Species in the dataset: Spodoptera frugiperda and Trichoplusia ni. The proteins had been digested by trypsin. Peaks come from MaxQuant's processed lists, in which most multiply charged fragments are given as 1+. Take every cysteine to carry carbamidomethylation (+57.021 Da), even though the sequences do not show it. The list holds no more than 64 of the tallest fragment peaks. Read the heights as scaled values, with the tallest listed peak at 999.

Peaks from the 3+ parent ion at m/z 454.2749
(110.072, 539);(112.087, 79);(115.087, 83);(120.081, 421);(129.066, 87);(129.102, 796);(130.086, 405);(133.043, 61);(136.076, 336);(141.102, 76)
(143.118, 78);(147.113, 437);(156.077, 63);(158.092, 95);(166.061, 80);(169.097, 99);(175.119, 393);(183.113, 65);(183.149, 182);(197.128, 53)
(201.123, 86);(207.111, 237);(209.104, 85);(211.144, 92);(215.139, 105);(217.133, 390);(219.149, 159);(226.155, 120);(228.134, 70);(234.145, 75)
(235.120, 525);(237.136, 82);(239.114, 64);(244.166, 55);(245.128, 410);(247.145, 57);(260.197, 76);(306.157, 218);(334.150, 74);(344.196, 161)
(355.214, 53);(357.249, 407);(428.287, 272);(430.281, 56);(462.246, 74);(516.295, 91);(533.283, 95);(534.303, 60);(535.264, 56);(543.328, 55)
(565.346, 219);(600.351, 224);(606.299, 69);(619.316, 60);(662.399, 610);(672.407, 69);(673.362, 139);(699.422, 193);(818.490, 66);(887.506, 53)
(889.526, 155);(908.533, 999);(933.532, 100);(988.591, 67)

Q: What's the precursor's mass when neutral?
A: The expression (m/z − 1.00728) × 3 evaluates to 1359.803 Da.

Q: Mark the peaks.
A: 129.102: y1-H2O, 662.399: y6, 110.072: H immonium, 147.113: y1, 120.081: F immonium, 357.249: y3, 130.086: y1-NH3, 428.287: y4, 600.351: b6, 565.346: y5, 306.157: int(PHA), 699.422: b7, 344.196: int(PFV), 889.526: y9, 226.155: b2, 933.532: b9, 516.295: int(PHAPL), 260.197: y2, 228.134: b4-NH3 2+, 988.591: y10, 818.490: y8, 543.328: b5, 355.214: b3-H2O

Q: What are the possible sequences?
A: KPFVAGVPHAPLK (99%)

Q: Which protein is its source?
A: Disks large-associated protein 5 isoform X1 (LOC118272608, A0A9R0EMF0, Spodoptera frugiperda), residues 100 to 112 (not unique: other genes encoding it, 1).

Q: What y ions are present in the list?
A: y1, y2, y3, y4, y5, y6, y8, y9 and y10.

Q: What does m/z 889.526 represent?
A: Identity of m/z 889.526: y9 - the last 9 residues (AGVPHAPLK), charge 1+.